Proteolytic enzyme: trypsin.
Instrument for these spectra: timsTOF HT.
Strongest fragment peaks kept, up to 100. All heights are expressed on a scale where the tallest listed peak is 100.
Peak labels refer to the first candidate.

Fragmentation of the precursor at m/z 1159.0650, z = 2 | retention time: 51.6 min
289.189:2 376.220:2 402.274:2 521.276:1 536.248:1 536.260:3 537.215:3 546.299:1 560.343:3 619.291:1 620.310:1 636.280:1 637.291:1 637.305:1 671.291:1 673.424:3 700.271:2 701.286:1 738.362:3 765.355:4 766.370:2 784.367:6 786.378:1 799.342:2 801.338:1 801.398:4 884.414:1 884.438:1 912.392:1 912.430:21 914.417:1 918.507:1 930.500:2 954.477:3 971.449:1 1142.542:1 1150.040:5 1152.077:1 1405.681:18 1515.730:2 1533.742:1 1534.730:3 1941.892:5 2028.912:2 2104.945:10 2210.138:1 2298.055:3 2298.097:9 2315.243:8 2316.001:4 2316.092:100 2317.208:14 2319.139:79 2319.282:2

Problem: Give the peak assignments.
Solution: {"289.189": "y3 +AAK", "402.274": "y4 +I", "560.343": "y6 +SA", "673.424": "y7 +L", "918.507": "y9 +NM", "1405.681": "y13", "1533.742": "y14 +Q", "1941.892": "y17 +C[+57.0215]TF", "971.449": "y17 2+", "2104.945": "y18 +Y", "376.220": "b3 +VIY", "536.248": "b4 +C[+57.0215]", "637.305": "b5 +T", "784.367": "b6 +F", "912.430": "b7 +Q", "2028.912": "b17", "1515.730": "y14-H2O", "619.291": "b5-H2O", "766.370": "b6-H2O", "884.438": "a7", "1150.040": "prec-H2O 2+", "537.215": "internal C[+57.0215]TFQ"}

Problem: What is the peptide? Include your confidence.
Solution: VIYC[+57.0215]TFQPTC[+57.0215]ENMLSAIAAK
ID confidence: confident

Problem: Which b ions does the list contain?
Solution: b3, b4, b5, b6, b7 and b17.

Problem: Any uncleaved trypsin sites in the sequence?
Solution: Zero missed sites.

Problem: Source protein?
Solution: 6-carboxy-5,6,7,8-tetrahydropterin synthase (queD, A0A3M7L8U2), residues 97 to 116.